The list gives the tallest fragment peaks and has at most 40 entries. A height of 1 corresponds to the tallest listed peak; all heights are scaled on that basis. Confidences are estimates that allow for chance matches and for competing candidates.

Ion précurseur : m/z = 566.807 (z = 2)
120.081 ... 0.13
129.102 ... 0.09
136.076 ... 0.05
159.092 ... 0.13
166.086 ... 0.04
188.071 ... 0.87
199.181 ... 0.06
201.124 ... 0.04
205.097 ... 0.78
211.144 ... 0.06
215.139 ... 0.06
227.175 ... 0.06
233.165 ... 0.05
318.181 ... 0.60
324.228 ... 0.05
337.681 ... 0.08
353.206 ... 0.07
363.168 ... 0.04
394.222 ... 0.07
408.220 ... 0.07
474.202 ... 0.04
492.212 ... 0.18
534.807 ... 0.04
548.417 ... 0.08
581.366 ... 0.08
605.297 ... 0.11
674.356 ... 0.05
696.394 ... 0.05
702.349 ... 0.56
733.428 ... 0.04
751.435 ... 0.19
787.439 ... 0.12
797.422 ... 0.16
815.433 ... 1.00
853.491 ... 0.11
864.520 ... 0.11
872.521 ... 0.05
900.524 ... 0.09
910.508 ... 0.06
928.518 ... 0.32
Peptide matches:
  M(ox)SKEPLILW, high
Modified residues: oxidation on M1 | Molecular formula: C53H85N11O14S | Explained intensity: 70% | Backbone bonds with an ion: 5 of 8 | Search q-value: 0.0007 | Taxon: Homo sapiens
Labelled peaks: Imm-W 159.092 | int. LI-CO 199.181 | y1 205.097 | int. PL 211.144 | int. LI 227.175 | y2 318.181 | int. PLI 324.228 | b3 363.168 | b7 2+ 408.220 | b4-H2O 474.202 | b4 492.212 | p-CH4SO 2+ 534.807 | a6 674.356 | b6 702.349 | b7-CH4SO 751.435 | a7 787.439 | b7-H2O 797.422 | b7 815.433 | b8-CH4SO 864.520 | a8 900.524 | b8-H2O 910.508 | b8 928.518

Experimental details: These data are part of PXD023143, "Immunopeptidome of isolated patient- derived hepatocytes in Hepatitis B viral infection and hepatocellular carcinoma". Sample organism: Homo sapiens. Experimental condition: extract: HLA-I bound peptides (immunoprecipitation). Peptides analyzed as is, no protease digest. Measured on Orbitrap Fusion Lumos (HCD).